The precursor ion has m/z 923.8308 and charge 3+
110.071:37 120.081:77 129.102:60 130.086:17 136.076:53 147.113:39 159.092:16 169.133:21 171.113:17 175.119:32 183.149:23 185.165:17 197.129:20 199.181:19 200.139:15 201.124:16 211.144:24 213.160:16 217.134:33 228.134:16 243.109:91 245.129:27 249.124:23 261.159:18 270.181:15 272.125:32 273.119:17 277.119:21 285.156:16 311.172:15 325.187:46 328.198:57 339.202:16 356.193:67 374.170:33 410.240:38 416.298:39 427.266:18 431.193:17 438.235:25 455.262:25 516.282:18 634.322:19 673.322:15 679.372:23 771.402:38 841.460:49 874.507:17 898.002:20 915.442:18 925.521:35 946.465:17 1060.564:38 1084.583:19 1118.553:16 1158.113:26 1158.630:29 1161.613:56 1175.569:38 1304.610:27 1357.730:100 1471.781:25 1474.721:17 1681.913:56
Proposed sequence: AGNLVFTSGQLPLNPVTGELETDIRK [99%]
PTMs: none | Molecular formula: C122H201N33O40 | Calculated mass: 2768.4709 Da | Error: -0.1 ppm | Observed mass: 2768.471 Da | Order taken from the database: A1-N3, T7-Q10, P12-L13, P15-V16, G18-E19, L20-D23, I24-R25
Annotated peaks:
120.081	imm. F
129.102	y1-H2O
130.086	y1-NH3
147.113	y1
169.133	int. PV-CO
183.149	int. LP-CO
185.165	int. LV-CO
197.129	int. PV
200.139	y3-NH3²⁺
201.124	int. VT
211.144	int. LP
213.160	int. LV
228.134	int. NL
243.109	b3
249.124	int. FT
273.119	int. SGQ
285.156	int. GNL
311.172	int. NPV
325.187	int. PLN
328.198	a4
339.202	int. QLP
356.193	b4
374.170	int. TSGQ
416.298	y3
427.266	a5
438.235	b5-NH3
455.262	b5
679.372	y12²⁺
841.460	y15²⁺
874.507	y7
898.002	y16²⁺
1060.564	y9
1084.583	y20²⁺
1158.113	y21²⁺
1161.613	y10
1357.730	y12
1471.781	y13
1681.913	y15

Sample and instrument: Enzyme used for proteolysis: trypsin. Instrument and fragmentation method: Orbitrap Exploris 480, HCD.